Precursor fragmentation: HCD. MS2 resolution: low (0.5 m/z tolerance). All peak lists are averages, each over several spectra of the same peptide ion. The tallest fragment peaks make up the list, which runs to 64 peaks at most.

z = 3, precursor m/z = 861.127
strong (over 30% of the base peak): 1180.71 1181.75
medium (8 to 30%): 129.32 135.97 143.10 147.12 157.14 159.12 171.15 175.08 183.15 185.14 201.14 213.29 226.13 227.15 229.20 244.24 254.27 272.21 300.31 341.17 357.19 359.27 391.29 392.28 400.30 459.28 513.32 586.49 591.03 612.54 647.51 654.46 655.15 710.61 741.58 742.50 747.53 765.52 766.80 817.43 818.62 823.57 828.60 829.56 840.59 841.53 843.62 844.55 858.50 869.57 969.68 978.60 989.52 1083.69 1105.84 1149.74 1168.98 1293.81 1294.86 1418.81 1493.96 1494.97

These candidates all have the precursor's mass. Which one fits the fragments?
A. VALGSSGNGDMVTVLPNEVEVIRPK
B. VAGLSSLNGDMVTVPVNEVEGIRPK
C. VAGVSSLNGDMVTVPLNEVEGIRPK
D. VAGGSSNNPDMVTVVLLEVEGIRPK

The answer is A. How many b and y ions does each candidate match? 21 for A, 8 for B, 7 for C and 9 for D.

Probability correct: 99%
Peaks accounted for:
m/z 147.12: y1
m/z 171.15: b2
m/z 227.15: y2-NH3
m/z 244.24: y2
m/z 341.17: b4
m/z 400.30: y3
m/z 513.32: y4
m/z 586.49: b13-H2O²⁺
m/z 591.03: y10²⁺
m/z 612.54: y5
m/z 647.51: y11²⁺
m/z 741.58: y6
m/z 742.50: y6 iso1
m/z 747.53: y13²⁺
m/z 766.80: y22³⁺
m/z 823.57: y7-NH3
m/z 840.59: y7
m/z 841.53: y7 iso1
m/z 858.50: b10
m/z 969.68: y8
m/z 989.52: b11
m/z 1083.69: y9
m/z 1149.74: y22²⁺
m/z 1180.71: y10
m/z 1181.75: y10 iso1
m/z 1293.81: y11
m/z 1294.86: y11 iso1
m/z 1493.96: y13
m/z 1494.97: y13 iso1